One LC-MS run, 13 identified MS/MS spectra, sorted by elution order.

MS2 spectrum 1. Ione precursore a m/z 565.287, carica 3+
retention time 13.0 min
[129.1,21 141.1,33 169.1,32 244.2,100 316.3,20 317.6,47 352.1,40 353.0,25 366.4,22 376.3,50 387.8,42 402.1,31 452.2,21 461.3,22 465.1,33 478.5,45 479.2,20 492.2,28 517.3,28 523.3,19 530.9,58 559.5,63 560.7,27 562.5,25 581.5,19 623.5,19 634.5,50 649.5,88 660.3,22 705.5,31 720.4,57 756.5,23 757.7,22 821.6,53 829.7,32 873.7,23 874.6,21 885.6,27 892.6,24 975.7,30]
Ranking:
#1 HGPKDVPAATASTGEQK - firm
Formula: C71H116N22O26
Theoretical neutral mass: 1692.8431 Da
Intensity explained: 38%
Cleavages seen: 8 of 16
From protein: DNA replication and repair protein RecF (recF, B7L002)
Protein's organism: Methylorubrum extorquens
Annotated peaks: 366.4 is b7^2; 402.1 is b8^2; 461.3 is y4; 523.3 is b11^2; 530.9 is y11^2; 559.5 is precursor-H2O^3; 562.5 is y5; 634.5 is b6; 649.5 is y6; 720.4 is y7; 821.6 is y8; 873.7 is b9; 892.6 is y9

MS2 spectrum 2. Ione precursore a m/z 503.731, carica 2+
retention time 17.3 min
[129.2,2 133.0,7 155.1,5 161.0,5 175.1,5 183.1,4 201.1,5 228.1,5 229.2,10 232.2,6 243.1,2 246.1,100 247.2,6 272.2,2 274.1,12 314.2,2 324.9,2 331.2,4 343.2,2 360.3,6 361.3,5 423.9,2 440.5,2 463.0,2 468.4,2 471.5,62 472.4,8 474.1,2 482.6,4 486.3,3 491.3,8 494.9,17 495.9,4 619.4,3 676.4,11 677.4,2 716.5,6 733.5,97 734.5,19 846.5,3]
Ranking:
#1 C[+57.0215]IGGQMQGR - firm
Formula: C38H67N15O13S2
Theoretical neutral mass: 1005.4484 Da
Intensity explained: 66%
Cleavages seen: 8 of 8
From protein: Fructose-1,6-bisphosphatase (glpX, A0A1S1NZH6)
Protein's organism: Methylorubrum extorquens
Annotated peaks: 175.1 is y1; 232.2 is y2; 246.1 is a2 or y4^2; 274.1 is b2; 314.2 is b3-NH3; 331.2 is b3; 343.2 is y3-NH3; 360.3 is y3; 423.9 is y8^2; 491.3 is y4; 494.9 is precursor-H2O^2; 619.4 is y5; 676.4 is y6; 677.4 is y6 13C; 733.5 is y7; 734.5 is y7 13C; 846.5 is y8

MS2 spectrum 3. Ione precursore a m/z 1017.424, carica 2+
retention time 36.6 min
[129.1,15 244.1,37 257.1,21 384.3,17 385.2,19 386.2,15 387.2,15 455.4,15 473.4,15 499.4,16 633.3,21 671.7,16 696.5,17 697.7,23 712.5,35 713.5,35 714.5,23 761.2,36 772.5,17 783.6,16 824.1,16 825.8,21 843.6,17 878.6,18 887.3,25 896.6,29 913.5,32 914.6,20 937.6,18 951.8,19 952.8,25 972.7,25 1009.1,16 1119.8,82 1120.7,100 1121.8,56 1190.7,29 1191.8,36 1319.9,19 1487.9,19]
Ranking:
#1 AKADAEADAEGEDDVQEEAA - good
Formula: C80H124N22O40
Theoretical neutral mass: 2032.8345 Da
Intensity explained: 13%
Cleavages seen: 5 of 19
From protein: CarD family transcriptional regulator (BK022_12415, A0A1S1P0B5)
Protein's organism: Methylorubrum extorquens
Annotated peaks: 772.5 is b8; 843.6 is b9; 937.6 is b18^2; 972.7 is b10; 1191.8 is y11; 1487.9 is b15

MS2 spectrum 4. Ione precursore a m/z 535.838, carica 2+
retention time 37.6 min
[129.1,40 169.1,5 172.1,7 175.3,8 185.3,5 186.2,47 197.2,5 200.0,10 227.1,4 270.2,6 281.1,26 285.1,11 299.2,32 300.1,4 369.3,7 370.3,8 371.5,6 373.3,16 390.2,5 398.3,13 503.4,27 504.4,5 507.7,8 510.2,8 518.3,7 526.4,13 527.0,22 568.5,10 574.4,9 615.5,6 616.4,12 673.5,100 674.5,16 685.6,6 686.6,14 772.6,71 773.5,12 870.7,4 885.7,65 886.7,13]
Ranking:
#1 GKLVGILTNR - firm
Formula: C47H87N15O13
Theoretical neutral mass: 1069.6608 Da
Intensity explained: 77%
Cleavages seen: 8 of 9
From protein: Inosine-5'-monophosphate dehydrogenase (guaB, A0A1S1P243)
Protein's organism: Methylorubrum extorquens
Annotated peaks: 169.1 is b2-NH3; 175.3 is y1; 186.2 is b2; 281.1 is b3-H2O; 285.1 is b6^2; 299.2 is b3; 370.3 is a4; 373.3 is y3-NH3; 390.2 is y3; 398.3 is b4; 503.4 is y4; 504.4 is y4 13C; 507.7 is y9^2; 527.0 is precursor-H2O^2; 568.5 is b6; 616.4 is y5; 673.5 is y6; 674.5 is y6 13C; 772.6 is y7; 773.5 is y7 13C; 885.7 is y8; 886.7 is y8 13C

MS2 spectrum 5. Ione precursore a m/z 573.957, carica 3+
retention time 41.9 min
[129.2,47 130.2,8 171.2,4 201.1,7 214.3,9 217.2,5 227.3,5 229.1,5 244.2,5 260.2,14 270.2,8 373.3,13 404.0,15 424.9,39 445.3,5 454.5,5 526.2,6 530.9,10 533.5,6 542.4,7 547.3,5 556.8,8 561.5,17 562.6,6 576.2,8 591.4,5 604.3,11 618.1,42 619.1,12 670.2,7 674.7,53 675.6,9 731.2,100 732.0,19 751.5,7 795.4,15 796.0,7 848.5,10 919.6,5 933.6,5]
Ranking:
#1 MKILLAEDDNDMRR - firm
Formula: C70H122N22O24S2
Theoretical neutral mass: 1718.8444 Da
Intensity explained: 47%
Cleavages seen: 6 of 13
From protein: Response regulator (BK022_11570, A0A1S1P663)
Protein's organism: Methylorubrum extorquens
Annotated peaks: 260.2 is b2; 373.3 is b3; 404.0 is y6^2; 445.3 is y3-NH3; 561.5 is y9^2; 618.1 is y10^2; 674.7 is y11^2; 731.2 is y12^2; 795.4 is y13^2

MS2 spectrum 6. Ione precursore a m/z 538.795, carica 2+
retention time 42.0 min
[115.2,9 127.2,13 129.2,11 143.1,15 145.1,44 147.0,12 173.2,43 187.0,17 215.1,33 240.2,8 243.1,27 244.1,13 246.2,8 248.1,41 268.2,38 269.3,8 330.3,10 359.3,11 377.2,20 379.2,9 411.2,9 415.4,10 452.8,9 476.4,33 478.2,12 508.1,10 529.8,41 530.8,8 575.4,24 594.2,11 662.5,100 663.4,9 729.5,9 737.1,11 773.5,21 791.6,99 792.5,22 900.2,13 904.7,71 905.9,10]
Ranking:
#1 ATLESVVETK - firm
Formula: C46H81N11O18
Theoretical neutral mass: 1075.5761 Da
Intensity explained: 72%
Cleavages seen: 8 of 9
From protein: Outer membrane protein assembly factor BamA (bamA, A0A2N9ASX0)
Protein's organism: Methylorubrum extorquens
Annotated peaks: 129.2 is y1-H2O; 145.1 is a2; 147.0 is y1; 173.2 is b2; 248.1 is y2; 268.2 is b3-H2O; 359.3 is y3-H2O; 377.2 is y3; 415.4 is b4; 452.8 is y8^2; 476.4 is y4; 529.8 is precursor-H2O^2; 575.4 is y5; 662.5 is y6; 663.4 is y6 13C; 773.5 is y7-H2O; 791.6 is y7; 792.5 is y7 13C; 904.7 is y8; 905.9 is y8 13C

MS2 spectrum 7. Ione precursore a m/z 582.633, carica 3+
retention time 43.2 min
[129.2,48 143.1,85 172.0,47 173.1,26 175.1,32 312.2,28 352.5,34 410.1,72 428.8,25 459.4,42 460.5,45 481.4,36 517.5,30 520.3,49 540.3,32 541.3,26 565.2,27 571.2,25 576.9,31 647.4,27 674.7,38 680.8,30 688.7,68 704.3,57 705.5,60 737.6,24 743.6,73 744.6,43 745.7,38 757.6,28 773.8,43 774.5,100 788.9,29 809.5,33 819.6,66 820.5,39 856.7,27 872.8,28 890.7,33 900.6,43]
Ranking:
#1 AVSKIEDIADGSTFHR - firm
Formula: C75H120N22O26
Theoretical neutral mass: 1744.8744 Da
Intensity explained: 35%
Cleavages seen: 10 of 15
Annotated peaks: 175.1 is y1; 312.2 is y2; 428.8 is b8^2; 459.4 is y3; 576.9 is precursor-H2O^3; 647.4 is y5; 680.8 is y12^2; 704.3 is y6; 743.6 is b7; 744.6 is b7 13C; 788.9 is y14^2; 819.6 is y7; 820.5 is y7 13C; 856.7 is b8; 890.7 is y8

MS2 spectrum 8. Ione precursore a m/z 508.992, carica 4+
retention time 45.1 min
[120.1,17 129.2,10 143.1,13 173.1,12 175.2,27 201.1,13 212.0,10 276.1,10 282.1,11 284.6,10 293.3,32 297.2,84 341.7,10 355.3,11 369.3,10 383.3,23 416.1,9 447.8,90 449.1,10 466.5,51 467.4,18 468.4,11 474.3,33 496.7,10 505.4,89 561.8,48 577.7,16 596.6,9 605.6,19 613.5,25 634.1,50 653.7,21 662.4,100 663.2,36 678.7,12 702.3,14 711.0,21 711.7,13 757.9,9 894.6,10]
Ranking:
#1 LSHQFPGGSIDEGDFRDR - firm
Formula: C87H129N27O30
Theoretical neutral mass: 2031.9399 Da
Intensity explained: 62%
Cleavages seen: 12 of 17
From protein: C4-dicarboxylate ABC transporter (dctP, A0A1S1P477)
Protein's organism: Methylorubrum extorquens
Annotated peaks: 120.1 is imm F; 173.1 is a2; 175.2 is y1; 201.1 is b2; 297.2 is y4^2; 383.3 is y6^2; 466.5 is b4; 467.4 is b4 13C; 474.3 is y13^3; 505.4 is y8^2; 561.8 is y9^2; 605.6 is y10^2; 613.5 is b5; 634.1 is y11^2; 662.4 is y12^2; 711.0 is y13^2; 894.6 is y7

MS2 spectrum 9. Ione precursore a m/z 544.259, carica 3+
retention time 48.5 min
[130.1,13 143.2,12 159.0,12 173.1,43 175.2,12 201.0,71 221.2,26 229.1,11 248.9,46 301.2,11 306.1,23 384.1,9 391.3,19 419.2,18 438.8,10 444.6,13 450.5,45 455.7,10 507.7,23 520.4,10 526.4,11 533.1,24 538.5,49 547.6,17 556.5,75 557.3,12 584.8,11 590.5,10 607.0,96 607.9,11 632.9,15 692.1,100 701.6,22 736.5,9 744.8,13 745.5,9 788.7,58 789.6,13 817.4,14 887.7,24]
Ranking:
#1 [-17.0265]-QHGLTPDEYERFR - firm
Formula: C72H103N21O23
Theoretical neutral mass: 1629.7536 Da
Intensity explained: 51%
Cleavages seen: 7 of 12
From protein: Phosphoribosylformylglycinamidine synthase subunit PurL (purL, A0AAX3WEU2)
Protein's organism: Methylorubrum extorquens
Annotated peaks: 175.2 is y1; 221.2 is a2; 248.9 is b2; 306.1 is b3; 419.2 is b4; 450.5 is y6^2; 507.7 is y7^2; 520.4 is b5; 538.5 is precursor-H2O^3; 556.5 is y8^2; 607.0 is y9^2 or y4; 692.1 is y11^2

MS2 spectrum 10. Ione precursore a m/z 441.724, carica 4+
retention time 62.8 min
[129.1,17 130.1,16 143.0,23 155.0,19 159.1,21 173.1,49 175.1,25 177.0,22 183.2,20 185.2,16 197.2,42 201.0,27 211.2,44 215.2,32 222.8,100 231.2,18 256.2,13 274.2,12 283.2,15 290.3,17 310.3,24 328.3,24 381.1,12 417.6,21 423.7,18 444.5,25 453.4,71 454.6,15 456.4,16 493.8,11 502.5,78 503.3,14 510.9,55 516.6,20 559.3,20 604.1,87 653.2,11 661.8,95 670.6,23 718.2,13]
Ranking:
#1 AEEIDWDAFKDIRR - firm
Formula: C78H118N22O25
Theoretical neutral mass: 1762.8638 Da
Intensity explained: 49%
Cleavages seen: 9 of 13
From protein: 4-hydroxy-3-methylbut-2-enyl diphosphate reductase (ispH, A0A1P8QTY5)
Protein's organism: Methylorubrum extorquens
Annotated peaks: 159.1 is imm W; 173.1 is a2; 175.1 is y1; 201.0 is b2; 222.8 is y3^2; 444.5 is y3 or y7-H2O^2; 453.4 is y7^2; 510.9 is y8^2; 559.3 is y4; 604.1 is y9^2; 661.8 is y10^2; 718.2 is y11^2

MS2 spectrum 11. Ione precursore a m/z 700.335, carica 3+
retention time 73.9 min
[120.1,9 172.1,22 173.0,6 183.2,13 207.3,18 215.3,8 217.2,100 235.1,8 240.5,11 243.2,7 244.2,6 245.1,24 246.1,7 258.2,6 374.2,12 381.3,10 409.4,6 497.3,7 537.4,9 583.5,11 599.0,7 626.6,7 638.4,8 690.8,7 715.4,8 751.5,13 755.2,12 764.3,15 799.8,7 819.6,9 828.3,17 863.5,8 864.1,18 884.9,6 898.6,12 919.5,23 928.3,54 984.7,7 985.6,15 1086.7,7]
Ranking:
#1 MLEAQEPLC[+57.0215]LDFRDAYK - good
Formula: C92H143N23O29S2
Theoretical neutral mass: 2097.9863 Da
Intensity explained: 47%
Cleavages seen: 6 of 16
Annotated peaks: 120.1 is imm F; 217.2 is a2; 245.1 is b2; 374.2 is b3; 381.3 is y3; 715.4 is b12-H2O^2; 764.3 is y12^2; 828.3 is y13^2; 863.5 is y14^2; 928.3 is y15^2; 984.7 is y16^2

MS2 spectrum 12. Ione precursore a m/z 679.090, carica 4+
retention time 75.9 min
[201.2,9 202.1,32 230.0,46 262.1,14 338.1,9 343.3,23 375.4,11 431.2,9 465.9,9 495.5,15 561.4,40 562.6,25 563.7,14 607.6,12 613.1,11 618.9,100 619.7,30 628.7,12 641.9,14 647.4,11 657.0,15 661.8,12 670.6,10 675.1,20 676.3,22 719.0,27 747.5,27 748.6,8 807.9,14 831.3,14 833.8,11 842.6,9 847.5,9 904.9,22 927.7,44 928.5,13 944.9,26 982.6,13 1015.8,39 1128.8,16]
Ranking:
#1 GIHAEELGVTAEHHSLGDIADWLSR - good
Formula: C118H181N35O39
Theoretical neutral mass: 2712.3256 Da
Intensity explained: 39%
Cleavages seen: 9 of 24
Annotated peaks: 262.1 is y2; 375.4 is y3; 431.2 is y7^2; 561.4 is y4; 618.9 is b18^3; 676.3 is y5; 747.5 is y6; 748.6 is y6 13C; 847.5 is b24^3; 904.9 is y16^2; 927.7 is b18^2; 982.6 is y18^2

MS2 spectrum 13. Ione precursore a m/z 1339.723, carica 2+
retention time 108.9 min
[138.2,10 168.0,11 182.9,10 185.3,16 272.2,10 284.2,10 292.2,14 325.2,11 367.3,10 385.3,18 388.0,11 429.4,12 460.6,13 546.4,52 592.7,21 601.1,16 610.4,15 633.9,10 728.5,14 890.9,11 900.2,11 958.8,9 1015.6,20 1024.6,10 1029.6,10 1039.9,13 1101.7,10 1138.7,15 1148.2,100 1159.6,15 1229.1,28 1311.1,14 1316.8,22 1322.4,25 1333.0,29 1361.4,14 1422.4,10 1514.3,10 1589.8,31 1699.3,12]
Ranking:
#1 VIATPGAPDSANAGAIVESITAAVDLVR - good
Formula: C116H196N32O40
Theoretical neutral mass: 2677.4287 Da
Intensity explained: 12%
Cleavages seen: 3 of 27
From protein: 4-hydroxythreonine-4-phosphate dehydrogenase (pdxA, A9VXC3)
Protein's organism: Methylorubrum extorquens
Annotated peaks: 185.3 is a2; 284.2 is b3; 367.3 is b4-H2O; 385.3 is b4; 610.4 is b7; 1138.7 is y24-H2O^2

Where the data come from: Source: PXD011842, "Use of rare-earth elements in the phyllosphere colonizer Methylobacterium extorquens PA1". Sample origin: Methylorubrum extorquens PA1. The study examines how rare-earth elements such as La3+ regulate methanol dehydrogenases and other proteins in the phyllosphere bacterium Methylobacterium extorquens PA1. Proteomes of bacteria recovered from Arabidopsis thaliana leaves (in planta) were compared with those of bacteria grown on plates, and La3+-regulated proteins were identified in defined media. Experimental condition: strain: PA1; material: bacterial cells. Protein digestion was performed with trypsin. The instrument was Orbitrap Fusion, and the fragmentation method was HCD. The fragment scans are low resolution (about ±0.5 m/z).